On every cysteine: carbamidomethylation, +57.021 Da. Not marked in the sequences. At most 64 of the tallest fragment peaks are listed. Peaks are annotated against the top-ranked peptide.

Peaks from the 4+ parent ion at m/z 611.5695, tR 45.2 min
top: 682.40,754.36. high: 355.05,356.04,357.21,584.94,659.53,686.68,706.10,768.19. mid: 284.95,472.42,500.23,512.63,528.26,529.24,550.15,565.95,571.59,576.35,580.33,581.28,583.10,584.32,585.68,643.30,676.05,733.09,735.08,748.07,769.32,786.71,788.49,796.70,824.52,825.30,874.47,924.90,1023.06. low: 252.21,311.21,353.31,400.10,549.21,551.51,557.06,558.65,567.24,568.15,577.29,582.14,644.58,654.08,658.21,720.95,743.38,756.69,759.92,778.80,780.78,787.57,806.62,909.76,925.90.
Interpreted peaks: y4 at 472.42 | y12 2+ at 686.68 | y13 2+ at 768.19 | y13 3+ at 512.63 | y14 2+ at 824.52 | y14 3+ at 550.15 | y18 3+ at 682.40 | y19 3+ at 706.10 | y20 3+ at 735.08 | b5 at 400.10
Peptide: SPGSAPVTVIYSNDKRPSDIPSR
Probability: 99%
Chemical formula: C105H171N31O36
Explained intensity: 32%
Bond coverage: 7 of 22
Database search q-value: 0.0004
Protein match: Ig-like domain-containing protein (A0A8V0ZZD4)
Organism: Gallus gallus
Observed mass: 2442.249 Da
Residues whose order the peaks leave open: S1-G3, P6-V9, S12-D19, I20-R23

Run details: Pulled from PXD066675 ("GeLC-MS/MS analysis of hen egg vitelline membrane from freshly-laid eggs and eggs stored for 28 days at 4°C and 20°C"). organism=Gallus gallus. Conditions of this sample: strain: Lohmann Tradition laying hens; material: egg vitelline membrane; time: 0 days (freshly laid); treatment: none (freshly laid). Proteins were proteolysed with trypsin. Recorded on LTQ Orbitrap Velos. Fragment m/z values are accurate only to about 0.5.